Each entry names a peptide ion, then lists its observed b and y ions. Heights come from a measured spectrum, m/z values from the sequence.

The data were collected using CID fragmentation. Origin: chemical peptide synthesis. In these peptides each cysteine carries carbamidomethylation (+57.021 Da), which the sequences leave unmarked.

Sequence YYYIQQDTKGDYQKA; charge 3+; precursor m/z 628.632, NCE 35
> 218.150;0.006 y2
> 255.140;0.003 y4²⁺
> 327.134;0.133 b2
> 341.164;0.003 y6²⁺
> 346.208;0.004 y3
> 405.211;0.014 y7²⁺
> 455.735;0.038 y8²⁺
> 490.197;0.061 b3
> 509.272;0.027 y4
> 513.249;0.037 y9²⁺
> 577.278;0.052 y10²⁺
> 602.288;0.011 b9²⁺
> 603.281;0.044 b4
> 624.299;0.001 y5
> 641.307;0.088 y11²⁺
> 681.320;0.029 y6
> 688.312;0.024 b11²⁺
> 697.849;0.339 y12²⁺
> 731.340;0.012 b5
> 779.381;1.000 y13²⁺
> 809.415;0.005 y7
> 833.873;0.014 b13²⁺
> 859.398;0.007 b6
> 860.912;0.135 y14²⁺
> 897.920;0.006 b14²⁺
> 910.463;0.014 y8
> 974.425;0.011 b7
> 1025.490;0.005 y9
> 1075.473;0.005 b8
> 1153.548;0.004 y10
> 1203.568;0.001 b9
> 1260.589;0.001 b10
> 1281.607;0.001 y11
> 1375.616;0.001 b11
> 1394.691;0.001 y12
> 1538.680;0.001 b12

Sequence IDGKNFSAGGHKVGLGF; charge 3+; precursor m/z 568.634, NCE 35
> 166.086;0.030 y1
> 223.108;0.094 y2
> 229.118;0.074 b2
> 286.140;0.006 b3
> 336.192;0.015 y3
> 338.177;0.003 b6²⁺
> 379.221;0.201 y7²⁺
> 381.693;0.017 b7²⁺
> 393.213;0.023 y4
> 407.732;0.125 y8²⁺
> 414.235;0.018 b4
> 417.211;0.014 b8²⁺
> 436.243;0.277 y9²⁺
> 445.722;0.009 b9²⁺
> 471.761;0.166 y10²⁺
> 474.233;0.023 b10²⁺
> 492.282;0.042 y5
> 515.277;0.136 y11²⁺
> 528.278;0.078 b5
> 542.762;0.256 b11²⁺
> 588.812;0.080 y12²⁺
> 606.810;0.053 b12²⁺
> 620.377;0.200 y6
> 645.833;0.321 y13²⁺
> 656.344;0.153 b13²⁺
> 675.346;0.074 b6
> 684.855;0.150 b14²⁺
> 709.881;0.051 y14²⁺
> 738.391;1.000 y15²⁺
> 741.397;0.370 b15²⁺
> 757.436;0.082 y7
> 762.378;0.070 b7
> 769.907;0.391 b16²⁺
> 795.905;0.820 y16²⁺
> 814.457;0.061 y8
> 833.415;0.048 b8
> 871.478;0.118 y9
> 890.437;0.017 b9
> 942.516;0.044 y10
> 947.458;0.039 b10
> 1029.548;0.027 y11
> 1084.517;0.009 b11
> 1176.616;0.005 y12
> 1212.612;0.001 b12
> 1290.659;0.006 y13
> 1311.680;0.001 b13
> 1368.702;0.001 b14

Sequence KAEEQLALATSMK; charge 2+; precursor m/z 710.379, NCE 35
> 200.139;0.017 b2
> 278.153;0.120 y2
> 329.182;0.085 b3
> 350.187;0.010 b6²⁺
> 361.199;0.002 y7²⁺
> 365.185;0.220 y3
> 442.248;0.066 b8²⁺
> 458.225;0.149 b4
> 466.233;0.414 y4
> 477.766;0.068 b9²⁺
> 481.771;0.026 y9²⁺
> 528.290;0.019 b10²⁺
> 537.270;0.632 y5
> 546.292;0.006 y10²⁺
> 586.283;0.079 b5
> 610.813;0.016 y11²⁺
> 637.326;0.023 b12²⁺
> 646.332;0.043 y12²⁺
> 650.354;0.510 y6
> 699.367;0.257 b6
> 721.391;0.671 y7
> 770.404;0.337 b7
> 834.475;0.557 y8
> 883.488;0.466 b8
> 954.525;0.424 b9
> 962.534;0.617 y9
> 1055.573;0.244 b10
> 1091.577;0.527 y10
> 1142.605;0.190 b11
> 1220.619;0.678 y11
> 1273.646;0.227 b12
> 1291.656;1.000 y12

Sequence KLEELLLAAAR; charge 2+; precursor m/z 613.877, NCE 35
> 175.119;0.027 y1
> 242.186;0.097 b2
> 246.156;0.054 y2
> 251.161;0.003 y5²⁺
> 307.181;0.001 b5²⁺
> 317.193;0.150 y3
> 363.723;0.002 b6²⁺
> 364.245;0.002 y7²⁺
> 371.229;0.107 b3
> 388.230;0.475 y4
> 420.265;0.004 b7²⁺
> 428.766;0.004 y8²⁺
> 493.287;0.006 y9²⁺
> 500.271;0.081 b4
> 501.314;0.683 y5
> 549.830;0.030 y10²⁺
> 614.398;0.001 y6
> 726.440;0.249 b6
> 727.482;0.552 y7
> 839.524;0.262 b7
> 856.525;0.492 y8
> 910.561;0.127 b8
> 981.598;0.074 b9
> 985.568;1.000 y9
> 1052.635;0.068 b10
> 1098.652;0.723 y10

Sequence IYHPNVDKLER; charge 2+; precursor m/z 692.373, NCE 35
> 277.155;0.006 b2
> 304.162;0.010 y2
> 313.158;0.002 b5²⁺
> 380.222;0.001 y6²⁺
> 414.214;0.429 b3
> 417.246;0.016 y3
> 420.206;0.024 b7²⁺
> 437.243;0.003 y7²⁺
> 484.253;0.004 b8²⁺
> 485.769;0.106 y8²⁺
> 511.266;0.009 b4
> 545.341;0.451 y4
> 554.299;0.482 y9²⁺
> 605.317;0.008 b10²⁺
> 625.309;0.014 b5
> 635.831;0.059 y10²⁺
> 660.367;0.276 y5
> 724.378;0.010 b6
> 759.436;0.027 y6
> 839.405;0.112 b7
> 873.479;0.091 y7
> 967.500;0.014 b8
> 970.532;1.000 y8
> 1080.584;0.001 b9
> 1107.591;0.047 y9
> 1209.626;0.038 b10
> 1270.654;0.001 y10

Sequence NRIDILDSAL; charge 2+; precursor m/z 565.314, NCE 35
> 203.139;0.047 y2
> 271.151;0.022 b2
> 290.171;0.033 y3
> 363.219;0.004 b6²⁺
> 384.235;0.022 b3
> 405.198;0.098 y4
> 420.732;0.022 b7²⁺
> 464.248;0.140 b8²⁺
> 499.767;1.000 b9²⁺
> 518.282;0.120 y5
> 612.346;0.137 b5
> 631.366;0.017 y6
> 725.430;0.199 b6
> 746.393;0.014 y7
> 840.457;0.117 b7
> 859.477;0.028 y8
> 927.489;0.106 b8
> 998.527;0.204 b9
> 1015.578;0.001 y9